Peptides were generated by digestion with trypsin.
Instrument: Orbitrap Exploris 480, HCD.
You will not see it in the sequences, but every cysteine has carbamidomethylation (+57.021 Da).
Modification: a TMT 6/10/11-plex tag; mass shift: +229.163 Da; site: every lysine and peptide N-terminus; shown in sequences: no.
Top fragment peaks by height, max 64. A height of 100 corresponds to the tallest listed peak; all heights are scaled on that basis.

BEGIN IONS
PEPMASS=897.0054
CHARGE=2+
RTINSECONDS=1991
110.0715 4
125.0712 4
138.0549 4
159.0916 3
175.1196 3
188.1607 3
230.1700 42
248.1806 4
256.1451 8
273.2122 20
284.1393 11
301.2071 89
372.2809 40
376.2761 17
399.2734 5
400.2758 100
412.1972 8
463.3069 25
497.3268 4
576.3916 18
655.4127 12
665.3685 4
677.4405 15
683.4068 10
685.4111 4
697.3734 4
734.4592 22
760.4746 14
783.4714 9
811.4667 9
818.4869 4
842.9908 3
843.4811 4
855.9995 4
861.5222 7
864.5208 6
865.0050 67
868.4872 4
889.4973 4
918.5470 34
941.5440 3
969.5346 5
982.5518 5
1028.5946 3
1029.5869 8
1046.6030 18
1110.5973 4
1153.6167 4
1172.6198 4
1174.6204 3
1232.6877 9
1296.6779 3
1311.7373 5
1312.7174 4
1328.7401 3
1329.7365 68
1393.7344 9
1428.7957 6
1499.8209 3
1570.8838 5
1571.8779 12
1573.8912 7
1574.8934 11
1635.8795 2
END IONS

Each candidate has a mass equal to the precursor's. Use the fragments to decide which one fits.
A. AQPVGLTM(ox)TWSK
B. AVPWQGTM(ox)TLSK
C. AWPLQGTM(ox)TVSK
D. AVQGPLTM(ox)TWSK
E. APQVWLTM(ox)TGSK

Choose B, AVPWQGTM(ox)TLSK. Number of matched b and y ions: 3 for A, 16 for B, 3 for C, 6 for D and 6 for E.

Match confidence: confident
Peaks accounted for: 400.28 (b2); 301.21 (b1); 1329.74 (y10-CH4SO); 865.01 (prec-CH4SO++); 230.17 (tag ion); 372.28 (a2); 918.55 (y7-CH4SO); 463.31 (y2); 273.21 (a1); 1046.60 (y8-CH4SO); 576.39 (y3); 376.28 (y1); 677.44 (y4); 760.47 (y5-CH4SO); 655.41 (a4); 284.14 (int. PW); 683.41 (b4); 1393.73 (y10); 811.47 (b5); 1232.69 (y9-CH4SO); 783.47 (a5); 412.20 (int. PWQ); 256.15 (int. PW-CO); 861.52 (y6-CH4SO); 1428.80 (y11-CH4SO); 982.55 (y7); 969.53 (b7); 665.37 (y10-CH4SO++); 1153.62 (b9-CH4SO); 868.49 (b6); 497.33 (b3); 1110.60 (y8); 697.37 (y10++); 941.54 (a7); 159.09 (immonium W); 1296.68 (y9)